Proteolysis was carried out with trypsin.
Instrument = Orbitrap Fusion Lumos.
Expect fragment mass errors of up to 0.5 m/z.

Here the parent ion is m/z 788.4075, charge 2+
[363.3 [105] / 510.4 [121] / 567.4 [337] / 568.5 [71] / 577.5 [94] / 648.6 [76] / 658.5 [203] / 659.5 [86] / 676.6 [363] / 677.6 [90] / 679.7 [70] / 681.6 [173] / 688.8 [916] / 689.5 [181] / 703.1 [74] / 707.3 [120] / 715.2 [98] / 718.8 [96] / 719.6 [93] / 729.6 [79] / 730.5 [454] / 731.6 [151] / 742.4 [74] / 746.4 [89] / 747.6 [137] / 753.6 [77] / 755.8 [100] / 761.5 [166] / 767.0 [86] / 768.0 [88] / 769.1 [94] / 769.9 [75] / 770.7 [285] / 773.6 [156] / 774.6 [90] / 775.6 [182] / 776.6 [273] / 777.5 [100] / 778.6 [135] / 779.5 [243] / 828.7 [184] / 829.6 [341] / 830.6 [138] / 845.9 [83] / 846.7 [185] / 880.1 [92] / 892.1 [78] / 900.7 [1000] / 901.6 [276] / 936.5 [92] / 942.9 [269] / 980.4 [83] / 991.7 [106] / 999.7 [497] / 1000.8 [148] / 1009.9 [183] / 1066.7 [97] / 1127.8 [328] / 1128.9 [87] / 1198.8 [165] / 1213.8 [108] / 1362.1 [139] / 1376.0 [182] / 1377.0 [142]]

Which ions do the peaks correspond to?
363.3	y3
510.4	y4
567.4	y5
568.5	y5 iso1
577.5	b5
648.6	a6
658.5	b6-18
676.6	b6
677.6	b6 iso1
681.6	y12^2
729.6	b7-18
730.5	y6
731.6	y6 iso1
747.6	b7
779.5	precursor-18^2
828.7	b8-18
829.6	y7
830.6	y7 iso1
846.7	b8
900.7	y8
901.6	y8 iso1
991.7	b9-18
999.7	y9
1000.8	y9 iso1
1066.7	b10
1127.8	y10
1128.9	y10 iso1
1198.8	y11
1213.8	b11

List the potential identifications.
LTYAQVAVYGFSEK
Confidence: almost certain, 99%
Close rivals: none found

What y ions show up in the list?
y3, y4, y5, y6, y7, y8, y9, y10, y11 and y12.

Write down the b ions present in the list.
b5, b6, b7, b8, b10 and b11.

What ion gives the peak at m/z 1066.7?
mz=1066.7; ion=b10; description=the first 10 residues (LTYAQVAVYG), charge 1+